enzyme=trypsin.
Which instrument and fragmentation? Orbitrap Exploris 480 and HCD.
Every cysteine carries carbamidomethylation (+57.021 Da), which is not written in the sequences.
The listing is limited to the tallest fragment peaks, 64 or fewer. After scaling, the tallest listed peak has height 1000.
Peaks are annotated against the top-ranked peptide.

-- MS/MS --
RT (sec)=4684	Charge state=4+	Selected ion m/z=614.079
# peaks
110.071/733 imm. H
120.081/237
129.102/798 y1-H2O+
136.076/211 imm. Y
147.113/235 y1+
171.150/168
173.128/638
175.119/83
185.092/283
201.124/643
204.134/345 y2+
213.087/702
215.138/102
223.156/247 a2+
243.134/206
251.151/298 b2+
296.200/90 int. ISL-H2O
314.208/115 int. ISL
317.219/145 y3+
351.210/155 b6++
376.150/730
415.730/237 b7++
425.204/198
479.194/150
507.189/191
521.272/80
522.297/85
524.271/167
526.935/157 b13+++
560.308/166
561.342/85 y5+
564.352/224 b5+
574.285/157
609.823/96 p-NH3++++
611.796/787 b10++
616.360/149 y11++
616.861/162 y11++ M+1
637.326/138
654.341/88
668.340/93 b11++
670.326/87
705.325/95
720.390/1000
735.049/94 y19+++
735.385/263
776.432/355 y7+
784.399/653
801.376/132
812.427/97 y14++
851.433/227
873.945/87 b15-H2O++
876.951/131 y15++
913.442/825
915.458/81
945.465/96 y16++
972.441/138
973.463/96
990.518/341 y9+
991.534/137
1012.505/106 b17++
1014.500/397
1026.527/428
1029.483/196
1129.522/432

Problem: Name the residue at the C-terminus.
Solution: Lysine [K].

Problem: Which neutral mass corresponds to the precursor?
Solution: Neutral mass: 2452.287 Da; formula: (m/z − 1.00728) × 4.

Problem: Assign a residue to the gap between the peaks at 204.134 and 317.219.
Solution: They sit 113.085 apart, and that matches leucine or isoleucine (L/I) (residue mass 113.084).

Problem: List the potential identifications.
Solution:
#1 HISLLHEYNDIKDVSQMLLGK, probability 99%

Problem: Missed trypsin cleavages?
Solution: The missed-cleavage count is 1, with no cut after K12.

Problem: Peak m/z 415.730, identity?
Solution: m/z 415.730 is identified as b7++, representing the first 7 residues (HISLLHE), charge 2+.

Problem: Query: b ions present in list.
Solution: b2, b5, b6, b7, b10, b11, b13 and b17.